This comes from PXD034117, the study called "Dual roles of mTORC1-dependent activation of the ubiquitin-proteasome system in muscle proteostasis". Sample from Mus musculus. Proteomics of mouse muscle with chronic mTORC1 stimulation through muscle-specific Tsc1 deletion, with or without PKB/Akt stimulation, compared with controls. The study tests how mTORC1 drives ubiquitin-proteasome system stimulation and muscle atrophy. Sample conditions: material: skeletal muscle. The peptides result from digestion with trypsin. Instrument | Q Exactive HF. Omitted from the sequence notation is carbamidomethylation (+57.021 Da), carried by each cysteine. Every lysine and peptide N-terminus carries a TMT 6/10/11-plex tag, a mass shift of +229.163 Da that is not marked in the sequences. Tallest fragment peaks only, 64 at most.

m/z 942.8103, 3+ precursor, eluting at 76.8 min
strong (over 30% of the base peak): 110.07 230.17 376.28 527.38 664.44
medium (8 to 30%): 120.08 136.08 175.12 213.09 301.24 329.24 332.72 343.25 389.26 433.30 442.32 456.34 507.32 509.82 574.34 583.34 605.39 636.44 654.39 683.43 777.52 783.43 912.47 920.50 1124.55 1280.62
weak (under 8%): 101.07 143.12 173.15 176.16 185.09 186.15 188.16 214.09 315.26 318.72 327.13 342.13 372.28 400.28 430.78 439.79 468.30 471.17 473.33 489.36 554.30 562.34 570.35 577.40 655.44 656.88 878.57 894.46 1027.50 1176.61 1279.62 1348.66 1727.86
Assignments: 376.28 [y1], 507.32 [y2], 654.39 [y3], 783.43 [y4], 912.47 [y5], 1027.50 [y6], 1124.55 [y7], 343.25 [b1], 456.34 [b2], 527.38 [b3], 664.44 [b4], 332.72 [b4^2], 777.52 [b5], 389.26 [b5^2], 878.57 [b6], 439.79 [b6^2], 468.30 [b7^2], 583.34 [b9^2], 656.88 [b10^2], 894.46 [y5-H2O], 430.78 [b6-H2O^2], 509.82 [b8-H2O^2], 574.34 [b9-H2O^2], 315.26 [a1], 636.44 [a4], 185.09 [DP-CO internal], 213.09 [DP internal], 342.13 [PDE internal], 471.17 [PDEE internal], 101.07 [Imm-Q], 110.07 [Imm-H], 120.08 [Imm-F], 230.17 [whole tag]
Candidate sequences: {"ILAHLTGTEFM(+15.99)QDPDEEFMK": "firm"}
Intensity explained: 70%; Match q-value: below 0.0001; Organism: Mus musculus; Order not fixed by the main ion series: T8-E9, M11-D13